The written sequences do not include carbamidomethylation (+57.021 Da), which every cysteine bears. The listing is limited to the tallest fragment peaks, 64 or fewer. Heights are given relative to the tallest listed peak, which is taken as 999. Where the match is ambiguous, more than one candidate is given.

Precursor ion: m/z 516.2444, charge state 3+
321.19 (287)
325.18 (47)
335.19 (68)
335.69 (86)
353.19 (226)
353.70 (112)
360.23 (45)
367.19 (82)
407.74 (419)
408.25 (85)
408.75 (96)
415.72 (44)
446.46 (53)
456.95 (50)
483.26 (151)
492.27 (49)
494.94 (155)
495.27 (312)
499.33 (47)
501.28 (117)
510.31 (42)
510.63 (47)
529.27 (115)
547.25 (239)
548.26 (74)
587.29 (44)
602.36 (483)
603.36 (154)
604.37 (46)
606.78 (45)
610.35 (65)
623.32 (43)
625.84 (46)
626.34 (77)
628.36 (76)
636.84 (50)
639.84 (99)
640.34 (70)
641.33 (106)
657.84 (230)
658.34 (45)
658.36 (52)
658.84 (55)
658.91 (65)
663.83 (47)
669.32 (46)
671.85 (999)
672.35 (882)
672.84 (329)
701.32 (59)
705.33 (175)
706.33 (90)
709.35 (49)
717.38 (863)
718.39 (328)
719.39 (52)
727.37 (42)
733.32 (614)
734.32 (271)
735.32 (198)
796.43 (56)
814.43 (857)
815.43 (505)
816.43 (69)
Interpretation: GM(ox)ARDWPDARGIW
Assignment confidence: fairly high
Mods: oxidation on M2 | Calculated mass: 1545.7147 Da | Mass error: -2.1 ppm | Explained intensity: 53% | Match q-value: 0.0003 | Measured neutral mass: 1545.711 Da | Cleavage: one end was not made by the enzyme | Stretches of unproven order: G1-D5, A9-W13
Interpreted peaks: 602.36 = y5, 717.38 = y6 +D, 814.43 = y7 +P, 407.74 = y7²⁺, 547.25 = b5, 733.32 = b6 +W, 367.19 = b6²⁺, 415.72 = b7²⁺ +P, 529.27 = b5-H2O, 671.85 = y11²⁺ or b12²⁺, 548.26 = b5 iso1, 603.36 = y5 iso1, 718.39 = y6 iso1, 734.32 = b6 iso1, 815.43 = y7 iso1

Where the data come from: Taxonomy: Homo sapiens. The sample: material: neural retina; clinical group: healthy (no visual impairment). Digestion protease: chymotrypsin. Measurements were performed with timsTOF Pro 2 as the instrument. Low-resolution MS/MS; allow 0.5 m/z on fragment masses.